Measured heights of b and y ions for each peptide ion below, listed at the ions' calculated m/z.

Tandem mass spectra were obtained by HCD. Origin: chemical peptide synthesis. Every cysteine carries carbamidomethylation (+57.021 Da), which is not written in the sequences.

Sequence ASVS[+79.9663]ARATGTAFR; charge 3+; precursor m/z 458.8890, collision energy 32
[159.08,600] b2;[175.12,680] y1;[258.14,60] b3
[322.19,160] y2;[393.22,270] y3;[440.24,350] y8++
[475.76,1000] y9++;[494.27,150] y4;[551.29,670] y5
[559.26,390] y10++;[652.34,270] y6;[723.38,410] y7

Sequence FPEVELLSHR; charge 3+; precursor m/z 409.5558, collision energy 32
[156.59,60] y2++;[175.12,300] y1;[200.11,90] y3++
[245.13,50] b2;[256.65,50] y4++;[312.18,220] y2
[374.17,60] b3;[377.71,20] y6++;[399.21,1000] y3
[427.25,30] y7++;[473.24,40] b4;[491.77,30] y8++
[512.29,380] y4;[540.30,160] y9++;[602.28,100] b5
[625.38,200] y5;[715.37,30] b6;[754.42,260] y6
[853.49,230] y7;[982.53,120] y8

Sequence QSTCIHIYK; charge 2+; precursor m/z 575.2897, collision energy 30
[147.11,710] y1;[216.10,200] b2;[310.18,1000] y2
[317.15,120] b3;[364.16,40] b6++;[417.22,60] y6++
[423.26,430] y3;[467.74,170] y7++;[502.24,50] b8++
[511.26,40] y8++;[560.32,770] y4;[673.40,320] y5
[727.32,50] b6;[833.43,380] y6;[840.40,50] b7
[934.48,420] y7;[1003.47,40] b8;[1021.51,300] y8

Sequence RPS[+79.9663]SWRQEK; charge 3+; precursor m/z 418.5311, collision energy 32
[147.11,340] y1;[254.16,1000] b2;[373.70,30] y5++
[404.21,20] y3;[417.22,90] y6++;[425.69,50] b6++
[489.72,20] b7++;[560.32,80] y4

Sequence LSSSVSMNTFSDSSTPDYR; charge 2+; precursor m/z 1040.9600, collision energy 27
[175.12,80] y1;[201.12,40] b2;[338.18,560] y2
[474.26,60] b5;[550.26,860] y4;[651.31,100] y5
[692.33,50] b7;[825.37,310] y7;[940.40,150] y8
[1027.43,630] y9;[1174.50,510] y10;[1275.55,380] y11
[1389.59,530] y12;[1520.63,330] y13;[1607.66,1000] y14
[1706.73,60] y15

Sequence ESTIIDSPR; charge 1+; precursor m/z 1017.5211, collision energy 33
[175.12,100] y1;[272.17,160] y2;[318.13,100] b3
[359.20,1000] y3;[431.21,120] b4;[474.23,50] y4
[544.30,30] b5;[888.48,140] y8

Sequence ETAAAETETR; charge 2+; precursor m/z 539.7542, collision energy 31
[175.12,140] y1;[231.10,140] b2;[276.17,170] y2
[302.13,130] b3;[353.67,30] y6++;[373.17,60] b4
[389.19,30] y7++;[405.21,80] y3;[444.21,30] b5
[506.26,480] y4;[635.30,780] y5;[706.34,1000] y6
[777.37,550] y7;[848.41,510] y8

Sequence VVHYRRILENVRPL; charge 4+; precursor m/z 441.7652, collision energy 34
[132.10,333] y1;[229.15,1000] y2;[271.16,133] b6+++
[308.86,67] b7+++;[336.20,200] b3;[385.26,400] y3
[389.56,267] b9+++;[406.24,133] b6++;[427.58,467] b10+++
[460.60,200] b11+++;[484.32,333] y4;[555.34,133] y9++
[583.84,133] b9++;[598.37,533] y5;[640.86,467] b10++
[690.40,133] b11++;[727.41,200] y6;[840.49,133] y7

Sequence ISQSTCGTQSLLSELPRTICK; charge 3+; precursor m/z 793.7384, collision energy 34
[147.11,271] y1;[201.12,386] b2;[307.14,243] y2
[329.18,86] b3;[416.21,71] b4;[552.30,100] y9++
[608.84,57] y10++;[665.38,71] y11++;[708.90,100] y12++
[772.93,129] y13++;[774.43,971] y6;[823.45,114] y14++
[851.96,271] y15++;[887.51,371] y7;[931.98,271] y16++
[982.50,143] y17++;[1016.56,271] y8;[1026.02,243] y18++
[1103.59,1000] y9;[1216.67,729] y10;[1329.76,257] y11
[1416.79,414] y12;[1544.85,114] y13;[1702.92,71] y15

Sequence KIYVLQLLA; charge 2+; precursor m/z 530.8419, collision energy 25
[203.14,280] y2;[242.19,20] b2;[316.22,50] y3
[373.23,230] b6++;[405.25,30] b3;[429.78,240] b7++
[444.28,40] y4;[486.32,30] b8++;[504.32,70] b4
[557.37,30] y5;[617.40,100] b5;[745.46,540] b6
[858.54,1000] b7;[971.63,50] b8